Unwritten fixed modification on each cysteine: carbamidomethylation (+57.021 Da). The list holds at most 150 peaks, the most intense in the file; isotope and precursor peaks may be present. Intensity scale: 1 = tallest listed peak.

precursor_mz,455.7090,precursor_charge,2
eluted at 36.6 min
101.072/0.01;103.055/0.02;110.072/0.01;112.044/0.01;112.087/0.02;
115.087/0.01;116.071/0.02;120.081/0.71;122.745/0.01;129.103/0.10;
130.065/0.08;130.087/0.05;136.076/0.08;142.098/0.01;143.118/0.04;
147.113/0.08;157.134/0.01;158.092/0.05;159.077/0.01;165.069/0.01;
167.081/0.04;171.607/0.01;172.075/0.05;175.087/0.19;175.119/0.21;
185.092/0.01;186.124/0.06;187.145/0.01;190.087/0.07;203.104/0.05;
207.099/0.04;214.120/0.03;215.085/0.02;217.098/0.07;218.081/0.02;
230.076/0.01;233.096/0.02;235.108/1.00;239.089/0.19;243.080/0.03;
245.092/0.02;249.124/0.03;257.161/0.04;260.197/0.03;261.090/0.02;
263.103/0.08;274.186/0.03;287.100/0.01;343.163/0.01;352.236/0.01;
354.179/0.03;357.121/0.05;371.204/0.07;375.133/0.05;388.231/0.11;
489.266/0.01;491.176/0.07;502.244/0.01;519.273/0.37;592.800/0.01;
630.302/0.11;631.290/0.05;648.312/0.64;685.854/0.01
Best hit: DFEMNVR (0.99)
Modifications: none; Error: +2.2 ppm; Matched intensity: 71%; Backbone bonds with an ion: 5 of 6; Protein match: Formate--tetrahydrofolate ligase (fhs, S6A2T9); Residues: 465-471; Order taken from the database: D1-F2
Peak annotations: 112.09 is imm R-NH3, 120.08 is imm F, 158.09 is y1-NH3, 175.12 is y1, 186.12 is int NV-CO, 214.12 is int NV, 233.10 is int EM-CO, 235.11 is a2, 243.08 is int EM-H2O, 245.09 is b2-H2O, 257.16 is y2-NH3, 261.09 is int EM, 263.10 is b2, 274.19 is y2, 357.12 is int EMN-H2O, 371.20 is y3-NH3, 375.13 is int EMN, 388.23 is y3, 502.24 is y4-NH3, 519.27 is y4, 630.30 is y5-H2O, 631.29 is y5-NH3, 648.31 is y5

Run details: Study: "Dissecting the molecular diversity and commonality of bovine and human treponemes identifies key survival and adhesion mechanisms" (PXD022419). Sample details: organism: Treponema pedis; material: cell pellet. The protease here was trypsin. Spectrometer: Q Exactive.